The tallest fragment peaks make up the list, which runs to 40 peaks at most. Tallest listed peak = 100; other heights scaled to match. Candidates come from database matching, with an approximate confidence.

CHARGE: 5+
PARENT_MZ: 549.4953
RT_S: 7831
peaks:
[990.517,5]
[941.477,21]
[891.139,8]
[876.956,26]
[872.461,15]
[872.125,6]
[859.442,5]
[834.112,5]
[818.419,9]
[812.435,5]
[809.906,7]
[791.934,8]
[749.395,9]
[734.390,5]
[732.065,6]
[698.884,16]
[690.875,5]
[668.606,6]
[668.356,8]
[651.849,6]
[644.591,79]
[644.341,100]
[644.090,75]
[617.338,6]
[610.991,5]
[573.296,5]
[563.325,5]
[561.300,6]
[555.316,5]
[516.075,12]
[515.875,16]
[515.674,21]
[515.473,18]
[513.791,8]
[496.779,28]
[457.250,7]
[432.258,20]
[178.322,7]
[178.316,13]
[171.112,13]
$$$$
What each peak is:
- 457.250: y9^2
- 513.791: y10^2 +I
- 563.325: y11^2 +V
- 698.884: y14^2 +AAE
- 791.934: y16^2 +VS
- 515.473: y25^5
- 555.316: z11^2
- 690.875: z14^2 +AAE
- 734.390: z15^2 +S
- 812.435: z17^2 +GV
- 876.956: z18^2 +E
- 941.477: z19^2 +E
- 749.395: z22^3 +VHK
- 171.112: b2 +GI
- 809.906: b16^2
- 859.442: b17^2 +V
- 573.296: b17^3
- 610.991: b18^3 +I
- 432.258: c8^2
- 496.779: c9^2 +E
- 561.300: c10^2 +E
- 818.419: c16^2
- 834.112: c24^3
- 872.125: c26^3 +GG
- 515.674: y25^5 M+1
- 515.875: y25^5 M+2
- 516.075: y25^5 M+3
- 872.461: c26^3 M+1
Rank 1: GIPVDVHKEEGVSAAEVIMTVLHAGGK
How sure: 0.99
Mods: none | Monoisotopic mass: 2742.4375 Da | Error: +1.0 ppm | Bond coverage: 13 of 26 | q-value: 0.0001 | Order not fixed by the main ion series: G1-I2, P3-D5, V6-K8, A14-E16, M19-A24

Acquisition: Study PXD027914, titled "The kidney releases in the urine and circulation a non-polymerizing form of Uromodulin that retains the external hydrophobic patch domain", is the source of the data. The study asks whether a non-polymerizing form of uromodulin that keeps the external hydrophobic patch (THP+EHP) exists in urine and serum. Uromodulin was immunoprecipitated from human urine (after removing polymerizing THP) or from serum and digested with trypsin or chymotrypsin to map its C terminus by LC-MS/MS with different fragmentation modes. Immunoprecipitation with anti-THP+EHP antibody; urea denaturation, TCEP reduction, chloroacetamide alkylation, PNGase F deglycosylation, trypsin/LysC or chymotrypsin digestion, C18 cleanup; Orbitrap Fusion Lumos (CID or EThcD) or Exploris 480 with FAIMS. Sample details: organism: Homo sapiens; method: Orbitrap Fusion Lumos, trypsin digest, EThcD. The digestion used trypsin. Precursors were fragmented using EThcD.